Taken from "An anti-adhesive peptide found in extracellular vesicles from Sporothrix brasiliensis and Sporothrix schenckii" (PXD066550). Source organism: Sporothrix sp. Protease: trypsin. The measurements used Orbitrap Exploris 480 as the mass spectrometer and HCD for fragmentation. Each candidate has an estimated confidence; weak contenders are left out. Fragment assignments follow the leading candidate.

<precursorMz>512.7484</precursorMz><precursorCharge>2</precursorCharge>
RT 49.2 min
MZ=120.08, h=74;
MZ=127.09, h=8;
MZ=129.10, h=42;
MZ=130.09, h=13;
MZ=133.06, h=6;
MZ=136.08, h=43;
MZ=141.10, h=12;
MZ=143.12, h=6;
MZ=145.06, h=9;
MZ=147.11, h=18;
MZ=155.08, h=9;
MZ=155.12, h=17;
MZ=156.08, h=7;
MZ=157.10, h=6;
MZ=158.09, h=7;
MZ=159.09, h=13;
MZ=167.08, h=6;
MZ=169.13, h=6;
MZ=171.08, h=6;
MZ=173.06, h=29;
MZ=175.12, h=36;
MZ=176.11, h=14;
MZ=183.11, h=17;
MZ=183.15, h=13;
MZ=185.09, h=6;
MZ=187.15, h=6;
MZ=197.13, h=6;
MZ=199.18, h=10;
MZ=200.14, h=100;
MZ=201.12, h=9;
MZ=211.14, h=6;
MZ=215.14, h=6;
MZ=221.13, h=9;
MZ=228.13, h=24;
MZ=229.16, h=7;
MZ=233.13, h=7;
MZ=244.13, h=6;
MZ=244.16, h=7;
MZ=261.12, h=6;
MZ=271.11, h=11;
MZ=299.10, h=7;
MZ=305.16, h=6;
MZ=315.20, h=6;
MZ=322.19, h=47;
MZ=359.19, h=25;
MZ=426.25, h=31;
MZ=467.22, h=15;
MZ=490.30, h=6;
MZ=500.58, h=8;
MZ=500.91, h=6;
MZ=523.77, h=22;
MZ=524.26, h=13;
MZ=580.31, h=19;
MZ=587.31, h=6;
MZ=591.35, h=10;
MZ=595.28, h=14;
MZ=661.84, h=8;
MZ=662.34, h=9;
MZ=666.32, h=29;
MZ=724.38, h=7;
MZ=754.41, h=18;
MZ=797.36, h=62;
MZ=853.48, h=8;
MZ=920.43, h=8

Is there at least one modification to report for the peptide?
None to report.

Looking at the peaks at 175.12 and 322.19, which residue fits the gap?
Difference 147.07, in line with phenylalanine (F) (residue mass 147.07).

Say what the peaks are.
  175.12 y1
  322.19 y2
  595.28 y5
  666.32 y6
  797.36 y7
  228.13 b2
  158.09 y1-NH3
  305.16 y2-NH3
  200.14 a2
  120.08 imm(F)

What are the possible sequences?
NIMAASDFR
Certainty: almost certain, 98%
Runners-up: none

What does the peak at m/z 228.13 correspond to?
m/z 228.13: b2, the first 2 residues (NI), charge 1+.